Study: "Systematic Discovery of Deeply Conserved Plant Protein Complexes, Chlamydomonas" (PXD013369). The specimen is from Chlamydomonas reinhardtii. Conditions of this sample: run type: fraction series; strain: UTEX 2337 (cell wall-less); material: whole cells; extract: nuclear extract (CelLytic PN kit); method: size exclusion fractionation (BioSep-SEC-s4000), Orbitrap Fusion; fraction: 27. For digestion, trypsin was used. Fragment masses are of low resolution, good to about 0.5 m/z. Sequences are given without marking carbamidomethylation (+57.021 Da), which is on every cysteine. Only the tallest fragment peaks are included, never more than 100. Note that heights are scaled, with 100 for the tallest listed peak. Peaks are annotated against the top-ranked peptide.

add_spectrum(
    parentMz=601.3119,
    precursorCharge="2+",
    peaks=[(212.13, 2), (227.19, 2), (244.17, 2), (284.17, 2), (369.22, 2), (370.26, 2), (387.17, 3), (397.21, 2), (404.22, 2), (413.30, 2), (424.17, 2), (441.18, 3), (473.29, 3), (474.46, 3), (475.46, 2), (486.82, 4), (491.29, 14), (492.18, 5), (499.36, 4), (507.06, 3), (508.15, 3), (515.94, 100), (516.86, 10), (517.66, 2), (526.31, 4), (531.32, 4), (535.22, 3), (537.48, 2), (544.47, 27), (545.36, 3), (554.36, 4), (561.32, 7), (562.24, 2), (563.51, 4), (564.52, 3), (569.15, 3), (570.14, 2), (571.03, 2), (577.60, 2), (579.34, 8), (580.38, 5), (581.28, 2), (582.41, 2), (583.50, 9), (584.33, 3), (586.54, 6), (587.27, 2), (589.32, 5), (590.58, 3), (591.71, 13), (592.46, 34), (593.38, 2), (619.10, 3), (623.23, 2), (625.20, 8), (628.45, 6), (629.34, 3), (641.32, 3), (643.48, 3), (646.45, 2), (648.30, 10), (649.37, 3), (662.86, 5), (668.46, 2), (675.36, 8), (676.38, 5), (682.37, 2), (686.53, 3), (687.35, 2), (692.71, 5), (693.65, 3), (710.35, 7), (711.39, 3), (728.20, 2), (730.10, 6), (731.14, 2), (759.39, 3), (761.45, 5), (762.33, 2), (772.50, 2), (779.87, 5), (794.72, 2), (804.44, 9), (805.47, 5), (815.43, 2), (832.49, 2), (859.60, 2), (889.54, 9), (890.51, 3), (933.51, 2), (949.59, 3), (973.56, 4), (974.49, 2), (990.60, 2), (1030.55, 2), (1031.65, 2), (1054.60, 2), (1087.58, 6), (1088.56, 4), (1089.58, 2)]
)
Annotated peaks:
- 424.17: b5-NH3
- 441.18: b5
- 544.47: y11²⁺
- 554.36: b6
- 561.32: y5
- 562.24: y5+i
- 592.46: prec-H2O²⁺
- 641.32: b7
- 648.30: y6
- 649.37: y6+i
- 761.45: y7
- 762.33: y7+i
- 815.43: y8-NH3
- 889.54: y9
- 890.51: y9+i
- 990.60: y10
- 1087.58: y11
- 1088.56: y11+i
Putative peptide: NPTGAISGELSR
Probability: 95%
Also possible: nothing close
Mods: none
Calculated monoisotopic mass: 1200.6099 Da
Precursor error: -0.5 ppm
Explained intensity: 24%
Protein: Uncharacterized protein (CHLRE_06g290250v5, A0A2K3DQ88)
Species: Chlamydomonas reinhardtii
Residues the ladder does not order: G4-A5, G8-R12